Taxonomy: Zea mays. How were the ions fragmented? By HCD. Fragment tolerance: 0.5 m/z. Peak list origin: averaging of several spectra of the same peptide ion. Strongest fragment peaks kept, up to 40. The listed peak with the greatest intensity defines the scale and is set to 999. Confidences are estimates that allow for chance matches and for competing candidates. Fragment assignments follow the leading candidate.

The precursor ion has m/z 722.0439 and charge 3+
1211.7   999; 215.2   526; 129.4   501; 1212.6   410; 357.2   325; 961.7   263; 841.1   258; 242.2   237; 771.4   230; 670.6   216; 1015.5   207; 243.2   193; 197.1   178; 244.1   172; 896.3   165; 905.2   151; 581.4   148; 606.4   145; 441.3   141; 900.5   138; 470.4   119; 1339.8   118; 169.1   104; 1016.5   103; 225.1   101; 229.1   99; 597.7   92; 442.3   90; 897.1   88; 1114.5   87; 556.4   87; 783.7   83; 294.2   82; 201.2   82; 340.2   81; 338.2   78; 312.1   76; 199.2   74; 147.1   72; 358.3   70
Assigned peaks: 147.1 [y1] | 294.2 [y2] | 441.3 [y3] | 556.4 [y4] | 771.4 [y6] | 900.5 [y7] | 1015.5 [y8] | 1114.5 [y9] | 1211.7 [y10] | 606.4 [y10^2+] | 1339.8 [y11] | 670.6 [y11^2+] | 783.7 [y13^2+] | 841.1 [y14^2+] | 905.2 [y15^2+] | 961.7 [y16^2+] | 225.1 [b2-H2O] | 338.2 [b3-H2O] | 581.4 [b5-H2O] | 215.2 [a2] | 1016.5 [y8 13C] | 1212.6 [y10 13C]
Candidates, best first:
#1 EILQDLLKPVDESQDFFK (99%)
Modifications: none
Formula: C99H154N22O32
Monoisotopic mass: 2163.1100 Da